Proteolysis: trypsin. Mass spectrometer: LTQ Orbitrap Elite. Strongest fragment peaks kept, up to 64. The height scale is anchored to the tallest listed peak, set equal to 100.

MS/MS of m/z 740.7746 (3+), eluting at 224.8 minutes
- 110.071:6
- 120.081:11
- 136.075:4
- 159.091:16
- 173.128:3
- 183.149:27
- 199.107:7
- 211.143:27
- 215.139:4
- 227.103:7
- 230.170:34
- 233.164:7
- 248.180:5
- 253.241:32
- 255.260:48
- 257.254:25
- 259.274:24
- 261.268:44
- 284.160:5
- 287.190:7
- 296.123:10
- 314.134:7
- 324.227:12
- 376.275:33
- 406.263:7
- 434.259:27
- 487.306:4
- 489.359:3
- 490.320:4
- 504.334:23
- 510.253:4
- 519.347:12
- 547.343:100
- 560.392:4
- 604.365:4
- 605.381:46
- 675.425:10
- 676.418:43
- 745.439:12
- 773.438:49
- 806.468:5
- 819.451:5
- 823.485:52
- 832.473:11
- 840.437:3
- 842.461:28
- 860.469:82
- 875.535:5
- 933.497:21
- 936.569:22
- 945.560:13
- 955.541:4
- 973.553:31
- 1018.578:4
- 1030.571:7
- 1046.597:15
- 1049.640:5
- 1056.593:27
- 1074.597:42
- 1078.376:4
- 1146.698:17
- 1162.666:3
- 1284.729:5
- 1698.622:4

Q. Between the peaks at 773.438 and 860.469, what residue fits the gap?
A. Peak-to-peak difference 87.031; matches serine (S), residue mass 87.032.

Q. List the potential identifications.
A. {"(tmt)-GFLPESLTPLLFATQK(tmt)": "99%"}

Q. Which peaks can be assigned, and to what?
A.
mz,ion
376.275,y1+
504.334,y2+
605.381,y3+
676.418,y4+
823.485,y5+
936.569,y6+
1146.698,y8+
287.190,b1+
434.259,b2+
547.343,b3+
773.438,b5+
860.469,b6+
973.553,b7+
1074.597,b8+
1284.729,b10+
487.306,y2-NH3+
842.461,b6-H2O+
955.541,b7-H2O+
1056.593,b8-H2O+
406.263,a2+
519.347,a3+
745.439,a5+
832.473,a6+
945.560,a7+
183.149,internal LP-CO
199.107,internal TP
211.143,internal LP
215.139,internal LT
227.103,internal PE
296.123,internal PES-H2O
314.134,internal PES
324.227,internal PLL
120.081,imm. F
230.170,whole tag